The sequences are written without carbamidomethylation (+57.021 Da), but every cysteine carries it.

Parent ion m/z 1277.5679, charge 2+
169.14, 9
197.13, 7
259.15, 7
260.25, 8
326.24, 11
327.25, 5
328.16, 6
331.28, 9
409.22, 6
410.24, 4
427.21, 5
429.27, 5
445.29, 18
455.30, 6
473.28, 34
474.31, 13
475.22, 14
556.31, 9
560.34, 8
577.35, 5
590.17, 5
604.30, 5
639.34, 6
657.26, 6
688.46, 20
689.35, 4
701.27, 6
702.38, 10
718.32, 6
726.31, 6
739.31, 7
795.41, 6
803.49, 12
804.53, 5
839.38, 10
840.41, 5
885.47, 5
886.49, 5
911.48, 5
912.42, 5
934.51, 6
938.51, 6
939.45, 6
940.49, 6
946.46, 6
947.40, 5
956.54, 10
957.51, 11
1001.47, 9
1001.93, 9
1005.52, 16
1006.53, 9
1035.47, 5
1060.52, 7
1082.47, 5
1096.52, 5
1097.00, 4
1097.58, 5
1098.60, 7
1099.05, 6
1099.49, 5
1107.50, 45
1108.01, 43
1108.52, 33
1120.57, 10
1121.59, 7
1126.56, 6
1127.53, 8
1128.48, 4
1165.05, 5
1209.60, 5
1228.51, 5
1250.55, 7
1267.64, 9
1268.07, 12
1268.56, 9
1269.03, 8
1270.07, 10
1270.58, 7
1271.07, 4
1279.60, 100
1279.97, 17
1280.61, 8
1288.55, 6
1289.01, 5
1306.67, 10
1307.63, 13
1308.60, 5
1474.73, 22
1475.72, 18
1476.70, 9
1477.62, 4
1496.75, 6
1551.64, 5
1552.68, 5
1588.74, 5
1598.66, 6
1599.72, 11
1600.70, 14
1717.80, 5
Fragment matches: 473.28 (y4), 474.31 (y4 iso1), 956.54 (b9), 556.31 (b5), 259.15 (y2-H2O), 657.26 (b6), 938.51 (b9-H2O), 409.22 (b4-H2O), 639.34 (b6-H2O), 455.30 (y4-H2O), 1598.66 (y15), 328.16 (b3), 1035.47 (b10-H2O), 885.47 (b8), 427.21 (b4)
Proposed sequence: TPEVETVEAPPVDAEADDSEPVEE
Assignment confidence: 90%
Alternative assignments: none
Mods: none; Chemical formula: C107H164N24O48; Monoisotopic mass: 2553.1130 Da; Explained intensity: 13%; Bonds covered: 7 of 23; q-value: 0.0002

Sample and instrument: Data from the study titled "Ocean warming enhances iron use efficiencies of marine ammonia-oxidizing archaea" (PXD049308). Biological source: Nitrosopumilus maritimus SCM1. Sample details: strain: SCM1; material: whole cells; medium: trace metal clean medium with 1 mM ammonia. enzyme=trypsin. Acquired on Orbitrap Fusion. Fragment tolerance: 0.5 m/z.